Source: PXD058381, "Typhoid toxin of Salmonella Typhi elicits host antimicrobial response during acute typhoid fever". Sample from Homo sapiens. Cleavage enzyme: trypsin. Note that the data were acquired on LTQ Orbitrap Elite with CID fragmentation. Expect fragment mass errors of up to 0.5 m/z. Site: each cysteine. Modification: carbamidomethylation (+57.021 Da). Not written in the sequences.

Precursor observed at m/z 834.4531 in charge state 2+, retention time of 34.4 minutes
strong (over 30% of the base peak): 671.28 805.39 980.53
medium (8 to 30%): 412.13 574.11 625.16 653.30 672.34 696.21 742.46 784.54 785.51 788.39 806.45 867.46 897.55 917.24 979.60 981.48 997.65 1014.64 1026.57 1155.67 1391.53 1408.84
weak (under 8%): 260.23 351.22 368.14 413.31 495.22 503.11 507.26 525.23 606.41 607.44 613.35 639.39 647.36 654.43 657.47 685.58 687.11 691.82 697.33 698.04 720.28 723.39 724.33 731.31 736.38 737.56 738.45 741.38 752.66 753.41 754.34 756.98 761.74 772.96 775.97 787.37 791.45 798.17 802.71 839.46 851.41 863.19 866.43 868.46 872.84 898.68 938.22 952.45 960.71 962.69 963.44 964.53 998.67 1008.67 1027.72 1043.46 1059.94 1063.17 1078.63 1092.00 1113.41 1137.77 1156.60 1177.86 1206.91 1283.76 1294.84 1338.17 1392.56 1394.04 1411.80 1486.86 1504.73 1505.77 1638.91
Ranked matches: {"QQQKEELLPAQDIK": "99%"}
Calculated monoisotopic mass: 1666.8890 Da
Intensity explained: 54%
Organism: Homo sapiens
Precursor neutral mass: 1666.892 Da
Peptide ends: one end was not made by the enzyme
Residues the ladder does not order: A10-D12, I13-K14
Peak labels: [(260.23, "y2"), (574.11, "y5"), (671.28, "y6"), (784.54, "y7"), (897.55, "y8"), (1026.57, "y9"), (1155.67, "y10"), (1283.76, "y11"), (1411.80, "y12"), (997.65, "b8"), (1408.84, "b12"), (653.30, "y6-H2O"), (1008.67, "y9-H2O"), (368.14, "b3-NH3"), (495.22, "b4-H2O"), (625.16, "b5-NH3"), (754.34, "b6-NH3"), (866.43, "b7-H2O"), (867.46, "b7-NH3"), (979.60, "b8-H2O"), (980.53, "b8-NH3"), (1391.53, "b12-NH3"), (1504.73, "b13-NH3"), (672.34, "y6 M+1"), (785.51, "y7 M+1"), (868.46, "b7-NH3 M+1"), (898.68, "y8 M+1"), (981.48, "b8-NH3 M+1"), (998.67, "b8 M+1"), (1027.72, "y9 M+1"), (1156.60, "y10 M+1"), (1392.56, "b12-NH3 M+1"), (1505.77, "b13-NH3 M+1")]